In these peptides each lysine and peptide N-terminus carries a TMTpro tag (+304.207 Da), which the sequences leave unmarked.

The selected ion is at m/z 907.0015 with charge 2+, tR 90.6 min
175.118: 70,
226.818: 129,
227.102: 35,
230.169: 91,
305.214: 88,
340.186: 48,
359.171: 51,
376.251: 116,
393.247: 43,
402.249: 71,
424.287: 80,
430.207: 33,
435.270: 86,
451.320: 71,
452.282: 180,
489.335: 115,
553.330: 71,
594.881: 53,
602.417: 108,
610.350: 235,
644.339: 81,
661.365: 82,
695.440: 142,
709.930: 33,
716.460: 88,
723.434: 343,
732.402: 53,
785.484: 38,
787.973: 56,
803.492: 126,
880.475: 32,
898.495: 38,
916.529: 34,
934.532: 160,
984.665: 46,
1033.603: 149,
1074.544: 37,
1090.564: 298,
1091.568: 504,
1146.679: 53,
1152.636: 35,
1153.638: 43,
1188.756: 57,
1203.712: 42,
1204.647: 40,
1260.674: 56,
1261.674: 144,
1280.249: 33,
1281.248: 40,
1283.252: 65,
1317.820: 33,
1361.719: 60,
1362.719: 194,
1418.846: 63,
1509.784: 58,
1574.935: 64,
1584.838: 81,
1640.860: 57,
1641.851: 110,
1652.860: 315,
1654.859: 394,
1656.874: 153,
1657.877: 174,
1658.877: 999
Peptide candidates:
* FTGIPNFAPELFR: 99%
Modified residues: only the fixed ones; Formula: C81[13C]7H130N18[15N]2O21; Calculated monoisotopic mass: 1811.9895 Da; Share of listed intensity explained: 31%; Bond coverage: 9 of 12; Residues the ladder does not order: P5-N6, P9-E10, L11-F12
Peak annotations: 175.12 -> y1, 305.21 -> tag ion, 340.19 -> int(PEL), 359.17 -> int(PNF), 424.29 -> a1, 430.21 -> int(PNFA), 435.27 -> y3, 452.28 -> b1, 553.33 -> b2, 610.35 -> b3, 644.34 -> y5-NH3, 661.37 -> y5, 695.44 -> a4, 723.43 -> b4, 732.40 -> y6, 898.50 -> precursor-NH3^2, 934.53 -> b6, 1090.56 -> y9, 1152.64 -> b8, 1153.64 -> b8+i, 1260.67 -> y11, 1361.72 -> y12
Apparently also in the isolation window: ALLNSMVIGVTEGFTKK (3+, m/z 907.54): 451.32 -> y1, 489.34 -> b2, 602.42 -> b3, 716.46 -> b4, 803.49 -> b5, 984.67 -> y3, 1033.60 -> b7, 1146.68 -> b8, 1188.76 -> y5, 1203.71 -> b9, 1418.85 -> y7, 1574.94 -> y9

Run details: The peptides come from proteins digested with trypsin. Recorded on Orbitrap Fusion Lumos.